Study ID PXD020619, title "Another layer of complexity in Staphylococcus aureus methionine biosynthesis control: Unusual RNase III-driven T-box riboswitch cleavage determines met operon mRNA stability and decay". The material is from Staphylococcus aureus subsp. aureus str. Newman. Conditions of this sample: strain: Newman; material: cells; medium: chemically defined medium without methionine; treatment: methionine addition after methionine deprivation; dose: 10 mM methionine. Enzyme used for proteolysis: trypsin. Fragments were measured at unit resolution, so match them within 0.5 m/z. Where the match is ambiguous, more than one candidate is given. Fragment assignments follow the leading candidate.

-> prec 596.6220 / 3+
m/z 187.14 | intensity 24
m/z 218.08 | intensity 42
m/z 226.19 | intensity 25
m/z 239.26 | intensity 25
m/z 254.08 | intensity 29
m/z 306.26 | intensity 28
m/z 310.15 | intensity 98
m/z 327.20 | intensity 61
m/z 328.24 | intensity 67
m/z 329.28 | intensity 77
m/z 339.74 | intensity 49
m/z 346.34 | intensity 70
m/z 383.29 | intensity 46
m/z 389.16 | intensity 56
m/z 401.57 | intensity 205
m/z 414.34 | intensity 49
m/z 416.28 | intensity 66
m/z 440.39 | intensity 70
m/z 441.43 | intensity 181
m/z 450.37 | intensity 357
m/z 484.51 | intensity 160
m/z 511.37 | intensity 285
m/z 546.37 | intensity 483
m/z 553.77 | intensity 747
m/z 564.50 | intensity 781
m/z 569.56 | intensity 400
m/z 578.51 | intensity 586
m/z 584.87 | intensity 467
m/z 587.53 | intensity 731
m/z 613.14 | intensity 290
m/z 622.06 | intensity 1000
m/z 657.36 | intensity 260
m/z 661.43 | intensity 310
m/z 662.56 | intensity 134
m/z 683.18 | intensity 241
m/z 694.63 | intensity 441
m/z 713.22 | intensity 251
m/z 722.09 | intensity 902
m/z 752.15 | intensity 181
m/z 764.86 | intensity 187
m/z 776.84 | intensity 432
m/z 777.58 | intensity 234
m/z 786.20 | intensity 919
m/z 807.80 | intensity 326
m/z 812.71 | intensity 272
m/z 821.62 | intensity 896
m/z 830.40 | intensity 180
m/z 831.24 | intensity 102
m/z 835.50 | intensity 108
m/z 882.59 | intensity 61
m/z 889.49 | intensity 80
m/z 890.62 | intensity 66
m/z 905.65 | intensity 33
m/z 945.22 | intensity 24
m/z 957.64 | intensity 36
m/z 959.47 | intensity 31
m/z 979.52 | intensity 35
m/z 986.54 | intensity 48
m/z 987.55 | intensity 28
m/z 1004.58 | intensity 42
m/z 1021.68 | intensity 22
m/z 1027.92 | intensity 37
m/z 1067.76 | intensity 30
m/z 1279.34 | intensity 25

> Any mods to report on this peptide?
No, there is none to report.

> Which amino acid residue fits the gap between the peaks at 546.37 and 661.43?
The spacing of 115.06 matches aspartate (D), whose residue mass is 115.03.

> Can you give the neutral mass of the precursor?
Take the m/z, subtract 1.00728, multiply what remains by 3, and you get 1786.844 Da.

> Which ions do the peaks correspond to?
346.34: y3
383.29: b3-H2O
389.16: y7++
401.57: b3
441.43: b7-H2O++
450.37: b7++
546.37: y5
553.77: y14+++
564.50: b9++
613.14: b10-H2O++
622.06: b10++
657.36: b11++
661.43: y6
662.56: y6 iso1
694.63: y12++
713.22: b12-H2O++
722.09: b12++
752.15: y13++
786.20: b13++
812.71: b14-H2O++
821.62: b14++
830.40: y14++
882.59: b7-NH3
889.49: y8
1004.58: y9

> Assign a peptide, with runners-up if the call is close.
ERDINRDIDDAEQAK (very high)

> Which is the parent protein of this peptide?
ATP synthase subunit b (atpF, A6QIV1), residues 51 to 65.